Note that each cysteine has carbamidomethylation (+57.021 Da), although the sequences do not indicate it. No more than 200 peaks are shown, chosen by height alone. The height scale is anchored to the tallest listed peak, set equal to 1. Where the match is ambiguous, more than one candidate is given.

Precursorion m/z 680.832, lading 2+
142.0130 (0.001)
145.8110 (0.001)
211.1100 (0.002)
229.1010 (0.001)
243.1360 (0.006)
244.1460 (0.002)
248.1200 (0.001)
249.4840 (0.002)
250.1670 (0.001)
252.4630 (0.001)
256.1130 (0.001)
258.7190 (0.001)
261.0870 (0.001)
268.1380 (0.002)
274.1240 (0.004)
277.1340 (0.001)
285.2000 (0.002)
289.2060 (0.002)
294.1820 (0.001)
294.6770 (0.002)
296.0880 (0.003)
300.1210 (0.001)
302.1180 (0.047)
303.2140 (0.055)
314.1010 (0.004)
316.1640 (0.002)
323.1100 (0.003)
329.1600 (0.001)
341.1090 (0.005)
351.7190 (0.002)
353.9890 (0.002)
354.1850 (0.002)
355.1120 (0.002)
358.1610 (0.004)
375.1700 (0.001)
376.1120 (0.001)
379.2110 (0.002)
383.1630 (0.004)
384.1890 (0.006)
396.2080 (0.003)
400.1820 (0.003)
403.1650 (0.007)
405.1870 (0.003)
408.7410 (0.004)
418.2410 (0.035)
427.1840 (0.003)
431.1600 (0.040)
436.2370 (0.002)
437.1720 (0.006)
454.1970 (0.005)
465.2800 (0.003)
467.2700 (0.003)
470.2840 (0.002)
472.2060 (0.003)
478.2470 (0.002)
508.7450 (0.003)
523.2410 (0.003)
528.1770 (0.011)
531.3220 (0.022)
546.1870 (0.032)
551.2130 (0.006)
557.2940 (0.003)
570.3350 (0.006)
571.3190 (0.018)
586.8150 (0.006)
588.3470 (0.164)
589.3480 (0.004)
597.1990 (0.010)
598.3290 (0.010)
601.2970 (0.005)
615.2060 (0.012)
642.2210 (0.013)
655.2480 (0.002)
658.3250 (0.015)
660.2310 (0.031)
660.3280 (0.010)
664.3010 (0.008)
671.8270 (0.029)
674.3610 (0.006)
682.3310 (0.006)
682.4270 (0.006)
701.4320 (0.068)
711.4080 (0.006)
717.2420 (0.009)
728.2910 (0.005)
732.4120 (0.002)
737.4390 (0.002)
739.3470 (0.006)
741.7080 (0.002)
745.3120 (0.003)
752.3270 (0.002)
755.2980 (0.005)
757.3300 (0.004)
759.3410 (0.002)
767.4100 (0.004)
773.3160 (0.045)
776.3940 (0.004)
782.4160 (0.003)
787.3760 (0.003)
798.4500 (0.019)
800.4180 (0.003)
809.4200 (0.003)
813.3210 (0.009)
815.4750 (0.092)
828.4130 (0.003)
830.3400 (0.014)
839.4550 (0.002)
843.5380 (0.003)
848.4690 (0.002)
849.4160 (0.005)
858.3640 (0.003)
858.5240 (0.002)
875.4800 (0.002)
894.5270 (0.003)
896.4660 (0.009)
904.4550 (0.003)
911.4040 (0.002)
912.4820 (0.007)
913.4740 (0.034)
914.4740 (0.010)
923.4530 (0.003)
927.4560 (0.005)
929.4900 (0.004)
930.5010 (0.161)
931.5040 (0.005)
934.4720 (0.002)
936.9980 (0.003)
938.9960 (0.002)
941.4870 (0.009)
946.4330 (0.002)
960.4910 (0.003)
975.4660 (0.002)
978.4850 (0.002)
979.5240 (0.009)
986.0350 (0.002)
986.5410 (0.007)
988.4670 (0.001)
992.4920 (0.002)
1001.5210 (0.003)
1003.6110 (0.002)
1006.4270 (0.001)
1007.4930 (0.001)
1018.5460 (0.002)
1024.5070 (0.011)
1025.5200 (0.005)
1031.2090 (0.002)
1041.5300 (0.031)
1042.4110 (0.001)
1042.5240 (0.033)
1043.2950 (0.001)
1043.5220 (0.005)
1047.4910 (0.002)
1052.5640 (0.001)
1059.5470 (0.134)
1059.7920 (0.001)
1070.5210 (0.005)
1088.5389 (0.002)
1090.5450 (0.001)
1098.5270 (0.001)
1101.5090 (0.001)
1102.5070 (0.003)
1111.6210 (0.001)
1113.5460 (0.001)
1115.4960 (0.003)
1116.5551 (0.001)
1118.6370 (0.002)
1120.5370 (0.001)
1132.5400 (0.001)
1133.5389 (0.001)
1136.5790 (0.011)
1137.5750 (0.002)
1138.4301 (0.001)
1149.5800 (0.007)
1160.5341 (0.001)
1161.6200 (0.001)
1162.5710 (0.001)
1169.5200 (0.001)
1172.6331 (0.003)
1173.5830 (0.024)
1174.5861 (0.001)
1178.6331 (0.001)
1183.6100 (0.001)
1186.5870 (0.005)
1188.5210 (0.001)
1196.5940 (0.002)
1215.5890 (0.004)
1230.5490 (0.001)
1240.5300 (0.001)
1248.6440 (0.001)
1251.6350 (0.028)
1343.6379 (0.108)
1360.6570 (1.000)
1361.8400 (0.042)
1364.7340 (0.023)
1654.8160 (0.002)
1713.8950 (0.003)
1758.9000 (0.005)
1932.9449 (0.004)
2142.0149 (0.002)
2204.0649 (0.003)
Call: (fo)-CLEDNLGIDKR
How sure: fairly high
Lower-ranked matches: -
Molecular formula: C55H93N17O21S
Theoretical neutral mass: 1359.6453 Da
Matched intensity: 75%
Backbone bonds with an ion: 9 of 10
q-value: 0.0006
Precursor neutral mass: 1359.649 Da
Matched peaks: 243.1360: int. LE | 274.1240: a2 | 294.6770: y5^2+ | 302.1180: b2 | 303.2140: y2 | 358.1610: int. LED | 400.1820: int. DNLG | 403.1650: a3 | 418.2410: y3 | 431.1600: b3 | 472.2060: int. LEDN | 528.1770: b4-18 | 531.3220: y4 | 546.1870: b4 | 570.3350: y5-18 | 571.3190: y5-17 | 586.8150: y10^2+ | 588.3470: y5 | 589.3480: y5 isotope | 642.2210: b5-18 | 660.2310: b5 | 671.8270: precursor-18^2+ | 701.4320: y6 | 755.2980: b6-18 | 773.3160: b6 | 798.4500: y7-17 | 815.4750: y7 | 830.3400: b7 | 913.4740: y8-17 | 914.4740: y8-17 isotope | 930.5010: y8 | 931.5040: y8 isotope | 1041.5300: y9-18 | 1042.5240: y9-17 | 1043.5220: y9-17 isotope | 1059.5470: y9 | 1169.5200: b10-17 | 1172.6331: y10 | 1360.6570: precursor

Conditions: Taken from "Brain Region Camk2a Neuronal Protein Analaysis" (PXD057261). Sample source (organism): Mus musculus. Conditions of this sample: extract: BONCAT-labelled protein enrichment (DBCO beads). Protein cleavage by trypsin. The mass spectrometer was timsTOF Pro.